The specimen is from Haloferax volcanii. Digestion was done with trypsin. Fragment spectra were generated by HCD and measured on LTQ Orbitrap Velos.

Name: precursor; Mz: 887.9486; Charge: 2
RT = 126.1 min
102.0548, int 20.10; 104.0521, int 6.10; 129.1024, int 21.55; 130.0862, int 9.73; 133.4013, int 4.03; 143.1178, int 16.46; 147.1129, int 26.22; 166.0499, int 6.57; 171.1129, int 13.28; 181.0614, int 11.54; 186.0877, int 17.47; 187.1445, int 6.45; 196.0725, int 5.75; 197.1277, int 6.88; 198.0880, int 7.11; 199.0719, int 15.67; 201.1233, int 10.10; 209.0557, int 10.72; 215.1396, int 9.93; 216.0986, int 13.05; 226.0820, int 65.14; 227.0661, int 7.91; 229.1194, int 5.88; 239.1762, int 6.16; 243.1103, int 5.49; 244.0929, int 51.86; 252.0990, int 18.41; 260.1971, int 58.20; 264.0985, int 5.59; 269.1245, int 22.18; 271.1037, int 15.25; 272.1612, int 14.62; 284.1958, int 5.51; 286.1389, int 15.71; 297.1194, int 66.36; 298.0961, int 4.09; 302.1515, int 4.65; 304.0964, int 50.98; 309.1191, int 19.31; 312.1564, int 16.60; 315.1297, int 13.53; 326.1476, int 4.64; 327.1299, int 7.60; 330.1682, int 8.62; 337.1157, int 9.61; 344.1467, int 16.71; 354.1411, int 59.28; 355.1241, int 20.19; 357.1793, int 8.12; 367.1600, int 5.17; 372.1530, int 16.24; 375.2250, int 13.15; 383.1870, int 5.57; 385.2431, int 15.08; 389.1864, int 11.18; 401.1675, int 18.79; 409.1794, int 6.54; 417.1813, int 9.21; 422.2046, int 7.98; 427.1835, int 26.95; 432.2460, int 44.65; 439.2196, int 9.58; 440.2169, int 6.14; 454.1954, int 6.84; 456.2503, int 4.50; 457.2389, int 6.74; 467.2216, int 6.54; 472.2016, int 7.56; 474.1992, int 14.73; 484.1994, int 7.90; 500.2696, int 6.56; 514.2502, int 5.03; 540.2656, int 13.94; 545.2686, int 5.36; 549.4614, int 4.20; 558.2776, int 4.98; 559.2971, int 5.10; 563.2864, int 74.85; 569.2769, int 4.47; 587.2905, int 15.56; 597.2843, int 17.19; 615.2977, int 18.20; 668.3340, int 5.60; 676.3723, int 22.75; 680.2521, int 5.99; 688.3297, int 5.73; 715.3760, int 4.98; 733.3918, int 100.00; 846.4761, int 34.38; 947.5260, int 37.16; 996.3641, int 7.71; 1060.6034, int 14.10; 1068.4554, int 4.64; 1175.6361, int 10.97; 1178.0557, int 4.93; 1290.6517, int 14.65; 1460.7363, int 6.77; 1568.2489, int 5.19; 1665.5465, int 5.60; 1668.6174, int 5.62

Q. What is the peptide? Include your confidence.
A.
1. ENAGLDDLTIGIMGDLK (0.99)

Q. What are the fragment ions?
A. 147.1129 is y1 +K, 260.1971 is y2 +L, 375.2250 is y3 +D, 432.2460 is y4 +G, 563.2864 is y5 +M, 676.3723 is y6 +I, 733.3918 is y7 +G, 846.4761 is y8 +I, 947.5260 is y9 +T, 1060.6034 is y10 +L, 1175.6361 is y11 +D, 1290.6517 is y12 +D, 244.0929 is b2 +EN, 315.1297 is b3 +A, 372.1530 is b4 +G, 129.1024 is y1-H2O, 130.0862 is y1-NH3, 715.3760 is y7-H2O, 226.0820 is b2-H2O, 227.0661 is b2-NH3, 297.1194 is b3-H2O, 354.1411 is b4-H2O, 355.1241 is b4-NH3, 467.2216 is b5-H2O, 102.0548 is a1, 216.0986 is a2, 143.1178 is internal GL-CO, 171.1129 is internal GL, 186.0877 is internal NA, 187.1445 is internal LT-CO, 197.1277 is internal LT-H2O, 201.1233 is internal LD-CO, 215.1396 is internal LT, 229.1194 is internal LD, 243.1103 is internal NAG, 272.1612 is internal TIG, 284.1958 is internal IGI, 286.1389 is internal GLD, 302.1515 is internal GIM, 304.0964 is internal MGD, 312.1564 is internal DLT-H2O, 330.1682 is internal DLT, 344.1467 is internal LDD, 357.1793 is internal AGLD, 385.2431 is internal LTIG, 401.1675 is internal GLDD, 417.1813 is internal IMGD, 104.0521 is imm. M

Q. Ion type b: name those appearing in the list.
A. b2, b3 and b4.

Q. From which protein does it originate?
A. Aspartate carbamoyltransferase (pyrB, A0A558G866), residues 144 to 160.

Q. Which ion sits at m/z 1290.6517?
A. You are looking at y12 at m/z 1290.6517, which corresponds to the last 12 residues (DDLTIGIMGDLK), charge 1+.